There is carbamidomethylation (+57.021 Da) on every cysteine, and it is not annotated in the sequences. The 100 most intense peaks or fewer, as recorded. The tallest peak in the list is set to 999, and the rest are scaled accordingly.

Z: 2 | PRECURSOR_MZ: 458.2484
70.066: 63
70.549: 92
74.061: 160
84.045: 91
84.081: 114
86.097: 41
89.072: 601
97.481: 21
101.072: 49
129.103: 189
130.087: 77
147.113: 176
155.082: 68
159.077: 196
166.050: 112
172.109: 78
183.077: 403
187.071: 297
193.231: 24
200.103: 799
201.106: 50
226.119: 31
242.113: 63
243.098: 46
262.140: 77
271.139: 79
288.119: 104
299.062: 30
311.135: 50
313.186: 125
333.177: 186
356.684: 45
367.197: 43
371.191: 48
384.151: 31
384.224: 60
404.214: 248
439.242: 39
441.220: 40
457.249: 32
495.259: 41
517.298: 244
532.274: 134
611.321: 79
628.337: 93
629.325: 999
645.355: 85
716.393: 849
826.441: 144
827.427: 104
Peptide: AQAQLAADK
Probability: 0.99
Other candidates: nothing close
Monoisotopic mass: 914.4821 Da | Explained intensity: 62% | Backbone bonds with an ion: 7 of 8 | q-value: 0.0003 | Source protein: Protein involved in gliding motility SprD (SAMN05444388_108159, A0A1M5RII7) | Organism: Flavobacterium johnsoniae | Residues the ladder does not order: A1-Q2
Assignments: 84.05 (imm. Q-NH3) | 84.08 (imm. K-NH3) | 86.10 (imm. L/I) | 101.07 (imm. Q) | 129.10 (y1-H2O) | 130.09 (y1-NH3) | 147.11 (y1) | 159.08 (internal-AD-CO) | 172.11 (a2) | 183.08 (b2-NH3) | 187.07 (internal-AD) | 200.10 (b2) | 201.11 (b2 isotope) | 262.14 (y2) | 271.14 (b3) | 313.19 (internal-AQL) | 333.18 (y3) | 371.19 (internal-LAAD) | 384.22 (internal-AQLA) | 404.21 (y4) | 495.26 (b5-NH3) | 517.30 (y5) | 645.36 (y6) | 716.39 (y7) | 826.44 (y8-H2O) | 827.43 (y8-NH3)

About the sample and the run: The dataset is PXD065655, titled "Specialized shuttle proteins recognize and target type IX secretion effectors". Source organism: Flavobacterium johnsoniae. Experimental condition: strain: CJ1827 (streptomycin-resistant derivative of ATCC 17061); material: cell lysate; medium: Casitone Yeast Extract (CYE); extract: anti-GFP co-immunoprecipitation after DSSO cross-linking. Enzyme: trypsin. The mass spectrometer used for acquisition was Q Exactive Plus. The peak lists were processed by MaxQuant, which moves fragments of known charge to their 1+ m/z.